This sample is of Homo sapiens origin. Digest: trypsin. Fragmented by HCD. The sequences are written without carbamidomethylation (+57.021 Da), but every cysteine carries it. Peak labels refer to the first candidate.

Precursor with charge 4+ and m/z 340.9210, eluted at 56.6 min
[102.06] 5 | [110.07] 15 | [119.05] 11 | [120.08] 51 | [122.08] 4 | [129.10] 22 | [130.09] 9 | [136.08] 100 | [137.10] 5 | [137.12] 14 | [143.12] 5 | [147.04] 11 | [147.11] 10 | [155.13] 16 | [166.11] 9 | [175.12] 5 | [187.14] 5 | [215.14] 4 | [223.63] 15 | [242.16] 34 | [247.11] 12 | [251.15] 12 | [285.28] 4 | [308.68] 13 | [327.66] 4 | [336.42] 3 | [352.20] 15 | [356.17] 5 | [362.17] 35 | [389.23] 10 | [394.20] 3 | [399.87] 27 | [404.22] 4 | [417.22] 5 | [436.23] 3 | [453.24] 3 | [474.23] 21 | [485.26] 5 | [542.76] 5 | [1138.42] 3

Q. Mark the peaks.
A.
  175.12 y1 +R
  166.11 y2++ +R
  223.63 y3++ +N[Deamidated]
  308.68 y5++ +GL
  352.20 y6++ +S
  474.23 y8++ +DE
  542.76 y9++ +H
  362.17 y9+++
  399.87 y10+++ +L
  336.42 prec-H2O++++
  251.15 int. LH
  102.06 Imm-E
  110.07 Imm-H
  136.08 Imm-Y

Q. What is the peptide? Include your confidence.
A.
#1 YLHDESGLN[Deamidated]RR, probability 0.99

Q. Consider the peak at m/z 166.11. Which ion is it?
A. m/z 166.11 is identified as y2++, representing the last 2 residues (RR), charge 2+.